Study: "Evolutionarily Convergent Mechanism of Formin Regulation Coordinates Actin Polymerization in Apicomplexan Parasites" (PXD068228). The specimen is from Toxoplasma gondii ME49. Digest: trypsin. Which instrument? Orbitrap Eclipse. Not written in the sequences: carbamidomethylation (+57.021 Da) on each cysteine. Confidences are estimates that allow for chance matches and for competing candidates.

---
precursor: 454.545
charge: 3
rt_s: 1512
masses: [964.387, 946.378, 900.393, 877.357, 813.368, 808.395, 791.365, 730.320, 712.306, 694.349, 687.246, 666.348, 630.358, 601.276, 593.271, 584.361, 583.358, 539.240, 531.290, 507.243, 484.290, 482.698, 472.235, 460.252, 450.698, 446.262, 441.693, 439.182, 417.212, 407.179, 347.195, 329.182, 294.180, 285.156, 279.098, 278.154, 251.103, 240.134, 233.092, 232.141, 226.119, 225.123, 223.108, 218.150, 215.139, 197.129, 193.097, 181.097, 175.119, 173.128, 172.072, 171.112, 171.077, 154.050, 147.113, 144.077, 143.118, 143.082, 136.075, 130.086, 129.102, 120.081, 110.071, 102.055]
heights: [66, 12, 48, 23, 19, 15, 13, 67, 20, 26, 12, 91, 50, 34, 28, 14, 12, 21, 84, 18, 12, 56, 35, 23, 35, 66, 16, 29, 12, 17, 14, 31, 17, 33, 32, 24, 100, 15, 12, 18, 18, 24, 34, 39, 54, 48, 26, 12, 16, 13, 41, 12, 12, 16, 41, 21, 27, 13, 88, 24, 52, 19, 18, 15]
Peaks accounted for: 147.113 is y1; 278.154 is y2; 472.235 is y4; 601.276 is y5; 730.320 is y6; 877.357 is y7; 439.182 is y7^2; 964.387 is y8; 482.698 is y8^2; 539.240 is y9^2; 172.072 is b2; 285.156 is b3; 129.102 is y1-H2O; 130.086 is y1-NH3; 712.306 is y6-H2O; 900.393 is y8-CH4SO; 946.378 is y8-H2O; 450.698 is y8-CH4SO^2; 507.243 is y9-CH4SO^2; 144.077 is a2; 102.055 is imm(E); 110.071 is imm(H)
Likeliest peptide: NGLISM[Oxidation]EEGHMK (high, 99%)
Modifications: oxidation on M6
Formula: C55H92N16O20S2
Share of listed intensity explained: 38%
Cleavages seen: 9 of 11
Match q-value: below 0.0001
Species: Toxoplasma gondii
Precursor neutral mass: 1360.613 Da
Stretches of unproven order: N1-G2, G9-H10